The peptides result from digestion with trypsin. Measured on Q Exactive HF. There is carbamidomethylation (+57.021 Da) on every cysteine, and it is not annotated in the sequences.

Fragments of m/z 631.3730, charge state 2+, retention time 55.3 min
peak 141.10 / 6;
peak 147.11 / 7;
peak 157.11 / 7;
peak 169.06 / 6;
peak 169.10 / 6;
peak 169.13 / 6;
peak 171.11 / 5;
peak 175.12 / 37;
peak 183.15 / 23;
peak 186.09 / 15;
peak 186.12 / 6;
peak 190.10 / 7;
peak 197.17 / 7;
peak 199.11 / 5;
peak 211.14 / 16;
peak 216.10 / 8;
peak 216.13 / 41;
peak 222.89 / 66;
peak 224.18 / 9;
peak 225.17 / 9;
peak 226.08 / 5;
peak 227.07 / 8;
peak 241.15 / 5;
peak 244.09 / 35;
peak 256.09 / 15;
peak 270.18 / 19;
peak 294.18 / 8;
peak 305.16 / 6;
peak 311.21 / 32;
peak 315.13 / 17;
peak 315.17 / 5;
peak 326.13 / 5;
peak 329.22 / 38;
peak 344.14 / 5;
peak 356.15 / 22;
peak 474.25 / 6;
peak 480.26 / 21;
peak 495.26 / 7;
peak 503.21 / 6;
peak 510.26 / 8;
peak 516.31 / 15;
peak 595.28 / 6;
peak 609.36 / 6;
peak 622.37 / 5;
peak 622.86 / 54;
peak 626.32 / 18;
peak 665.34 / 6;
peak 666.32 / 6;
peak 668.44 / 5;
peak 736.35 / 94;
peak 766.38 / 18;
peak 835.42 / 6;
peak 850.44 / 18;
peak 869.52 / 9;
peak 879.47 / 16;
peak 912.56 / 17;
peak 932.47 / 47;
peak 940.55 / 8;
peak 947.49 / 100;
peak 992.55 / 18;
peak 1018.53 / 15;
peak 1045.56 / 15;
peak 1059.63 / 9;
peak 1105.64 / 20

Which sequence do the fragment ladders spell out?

The precursor m/z of 631.3730 at charge 2+ translates to a neutral mass of 1260.731 Da.

Stepping through the y ions from the C-terminus, beginning from water plus a proton (19.018):
y1 175.12: +156.10 = R
y 665.34: +490.22 = unidentified residues
y 766.38: +101.04 = T
y 879.47: +113.09 = L/I
y 992.55: +113.08 = L/I
y 1105.64: +113.09 = L/I
Last y -> MH+ (whole peptide): 156.10 = R

b ladder as read from the N-terminus, with a proton (1.007) as the base:
b 668.44: +667.43 = unidentified residues
b 869.52: +201.08 = maybe N + S; order not shown
b 940.55: +71.03 = A
Taking water and the last b ion from MH+ leaves 303.18 = maybe F + R; order not shown

Between the cleavages of b 668.44 and y 665.34, by the precursor mass: 71.03 = A
Between the cleavages of b 940.55 and y 175.12, by the precursor mass: 147.08 = F

That gives RLLLTA{201.08}AFR; these steps do not settle the rest. L is written for L/I.

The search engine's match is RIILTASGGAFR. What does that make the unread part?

SGG weighs 201.075, for the gap of 201.08.
The whole peptide comes to 1260.730 Da, against 1260.731 measured.

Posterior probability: 0.99
Fragment assignments: 157.11 -> y1-H2O | 175.12 -> y1 | 305.16 -> y2-NH3 | 622.37 -> precursor-H2O^2 | 622.86 -> precursor-NH3^2 | 665.34 -> y7 | 668.44 -> b6 | 766.38 -> y8 | 869.52 -> b9 | 879.47 -> y9 | 912.56 -> a10 | 940.55 -> b10 | 992.55 -> y10 | 1105.64 -> y11